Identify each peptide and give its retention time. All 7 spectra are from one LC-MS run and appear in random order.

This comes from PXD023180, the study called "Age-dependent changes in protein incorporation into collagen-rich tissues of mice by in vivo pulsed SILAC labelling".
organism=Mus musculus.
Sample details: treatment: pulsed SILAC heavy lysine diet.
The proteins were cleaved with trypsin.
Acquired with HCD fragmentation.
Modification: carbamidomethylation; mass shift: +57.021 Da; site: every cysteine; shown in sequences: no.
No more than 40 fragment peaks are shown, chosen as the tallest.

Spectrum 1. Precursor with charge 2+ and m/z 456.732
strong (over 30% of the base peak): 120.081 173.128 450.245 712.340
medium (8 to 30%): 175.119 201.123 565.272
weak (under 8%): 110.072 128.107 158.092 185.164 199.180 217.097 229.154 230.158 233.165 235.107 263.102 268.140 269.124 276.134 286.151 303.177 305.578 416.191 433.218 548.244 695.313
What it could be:
#1 SLFDFQR (99%)
Annotation: 120.08: immonium F, 158.09: y(1)-NH3, 173.13: a(2), 175.12: y(1), 201.12: b(2), 235.11: int FD-CO, 263.10: int FD, 276.13: int FQ, 286.15: y(2)-NH3, 303.18: y(2), 433.22: y(3)-NH3, 450.25: y(3), 548.24: y(4)-NH3, 565.27: y(4), 695.31: y(5)-NH3, 712.34: y(5)
Retention time: 48.3 min

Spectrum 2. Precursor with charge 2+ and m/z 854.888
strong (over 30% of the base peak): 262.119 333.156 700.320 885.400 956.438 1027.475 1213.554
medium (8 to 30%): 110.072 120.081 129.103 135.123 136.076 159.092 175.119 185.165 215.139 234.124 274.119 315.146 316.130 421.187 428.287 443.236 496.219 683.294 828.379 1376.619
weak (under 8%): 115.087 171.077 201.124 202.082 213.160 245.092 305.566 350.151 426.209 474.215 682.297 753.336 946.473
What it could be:
#1 NFAYWAAGQPCPGGGR (99%)
Annotation: 120.08: immonium F, 136.08: immonium Y, 159.09: immonium W, 175.12: y(1), 234.12: a(2), 245.09: b(2)-NH3, 262.12: b(2), 315.15: b(3)-H2O, 316.13: b(3)-NH3, 333.16: b(3), 350.15: int YW, 421.19: int AYW, 426.21: y(5)-NH3, 443.24: y(5), 496.22: b(4), 682.30: b(5), 683.29: y(7)-NH3, 700.32: y(7), 753.34: b(6), 828.38: y(8), 885.40: y(9), 956.44: y(10), 1027.48: y(11), 1213.55: y(12), 1376.62: y(13)
Retention time: 44.8 min

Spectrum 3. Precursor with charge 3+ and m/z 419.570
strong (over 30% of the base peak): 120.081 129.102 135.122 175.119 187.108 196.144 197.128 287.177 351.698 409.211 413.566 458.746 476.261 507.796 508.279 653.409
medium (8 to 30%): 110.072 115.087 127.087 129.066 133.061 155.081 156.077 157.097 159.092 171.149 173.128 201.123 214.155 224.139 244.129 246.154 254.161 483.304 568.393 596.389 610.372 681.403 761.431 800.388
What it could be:
#1 QIVVDEIRER (99%)
Annotation: 175.12: y(1), 214.16: a(2), 224.14: b(2)-H2O, 287.18: y(4)²⁺, 351.70: y(5)²⁺, 409.21: y(6)²⁺, 413.57: prec-H2O³⁺, 458.75: y(7)²⁺, 508.28: y(8)²⁺, 800.39: y(6)-NH3
Retention time: 34.0 min

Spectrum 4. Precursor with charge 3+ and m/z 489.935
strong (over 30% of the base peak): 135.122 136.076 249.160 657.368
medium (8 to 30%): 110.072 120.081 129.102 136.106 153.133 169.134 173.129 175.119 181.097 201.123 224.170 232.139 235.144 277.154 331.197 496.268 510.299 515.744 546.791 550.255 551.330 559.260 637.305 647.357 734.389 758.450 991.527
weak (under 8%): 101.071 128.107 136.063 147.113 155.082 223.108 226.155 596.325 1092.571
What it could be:
#1 IYVTGSLSHSAQAK[+6.0201] (99%)
Annotation: 101.07: immonium Q, 110.07: immonium H, 135.12: y(1)-H2O, 136.08: immonium Y, 136.11: y(1)-NH3, 153.13: y(1), 173.13: int VT-CO, 201.12: int VT, 224.17: y(2), 249.16: a(2), 277.15: b(2), 496.27: y(10)²⁺, 510.30: y(5), 546.79: y(11)²⁺, 596.33: y(12)²⁺, 647.36: y(6), 734.39: y(7), 991.53: y(10), 1092.57: y(11)
Retention time: 29.7 min

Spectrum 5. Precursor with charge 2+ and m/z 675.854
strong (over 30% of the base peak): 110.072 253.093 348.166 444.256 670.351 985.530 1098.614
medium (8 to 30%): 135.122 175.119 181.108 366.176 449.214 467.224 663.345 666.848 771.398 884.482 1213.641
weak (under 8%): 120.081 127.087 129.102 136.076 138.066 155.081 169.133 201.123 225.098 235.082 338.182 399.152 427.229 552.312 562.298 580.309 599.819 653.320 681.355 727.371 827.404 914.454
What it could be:
#1 HDITLTPEPATR (99%)
Annotation: 110.07: immonium H, 175.12: y(1), 225.10: a(2), 235.08: b(2)-H2O, 253.09: b(2), 338.18: a(3), 348.17: b(3)-H2O, 366.18: b(3), 427.23: y(4)-NH3, 444.26: y(4), 449.21: b(4)-H2O, 467.22: b(4), 552.31: a(5), 562.30: b(5)-H2O, 580.31: b(5), 653.32: y(6)-NH3, 663.35: b(6)-H2O, 666.85: prec-H2O²⁺, 670.35: y(6), 681.36: b(6), 771.40: y(7), 884.48: y(8), 985.53: y(9), 1098.61: y(10), 1213.64: y(11)
Retention time: 32.6 min

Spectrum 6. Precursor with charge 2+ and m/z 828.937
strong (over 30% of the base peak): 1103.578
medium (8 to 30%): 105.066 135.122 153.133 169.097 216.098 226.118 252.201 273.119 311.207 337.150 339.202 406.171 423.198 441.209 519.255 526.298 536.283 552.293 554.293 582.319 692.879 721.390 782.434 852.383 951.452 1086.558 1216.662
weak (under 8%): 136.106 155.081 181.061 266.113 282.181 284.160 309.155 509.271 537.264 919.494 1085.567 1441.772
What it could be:
#1 SQGPALPSHSLSNEVK[+6.0201] (99%)
Annotation: 135.12: y(1)-H2O, 136.11: y(1)-NH3, 153.13: y(1), 155.08: int GP, 169.10: int PA, 216.10: b(2), 226.12: int GPA, 252.20: y(2), 273.12: b(3), 282.18: int PAL, 339.20: int GPAL, 423.20: b(5)-H2O, 441.21: b(5), 526.30: a(6), 536.28: b(6)-H2O, 537.26: b(6)-NH3, 552.29: y(10)²⁺, 554.29: b(6), 582.32: y(5), 692.88: y(13)²⁺, 721.39: y(14)²⁺, 782.43: y(7), 919.49: y(8), 1085.57: y(10)-H2O, 1086.56: y(10)-NH3, 1103.58: y(10), 1216.66: y(11), 1441.77: y(14)
Retention time: 32.1 min

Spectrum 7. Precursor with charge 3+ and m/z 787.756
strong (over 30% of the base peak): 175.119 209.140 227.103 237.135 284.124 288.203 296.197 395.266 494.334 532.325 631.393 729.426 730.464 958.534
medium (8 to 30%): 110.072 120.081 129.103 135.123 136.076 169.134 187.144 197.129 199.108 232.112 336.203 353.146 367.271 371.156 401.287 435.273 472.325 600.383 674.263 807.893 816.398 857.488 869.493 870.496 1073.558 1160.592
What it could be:
#1 HVPVVVVPEGSTSDTQEQAILR (99%)
Annotation: 110.07: immonium H, 169.13: int VP-CO, 175.12: y(1), 197.13: int VP, 199.11: int PE-CO, 209.14: a(2), 227.10: int PE, 237.14: b(2), 284.12: int PEG, 288.20: y(2), 296.20: int VPV, 371.16: int PEGS, 395.27: int VPVV, 401.29: y(3), 472.33: y(4), 494.33: int PVVVV, 532.33: b(5), 600.38: y(5), 631.39: b(6), 729.43: y(6), 730.46: b(7), 816.40: y(15)²⁺, 857.49: y(7), 958.53: y(8), 1073.56: y(9), 1160.59: y(10)
Retention time: 45.0 min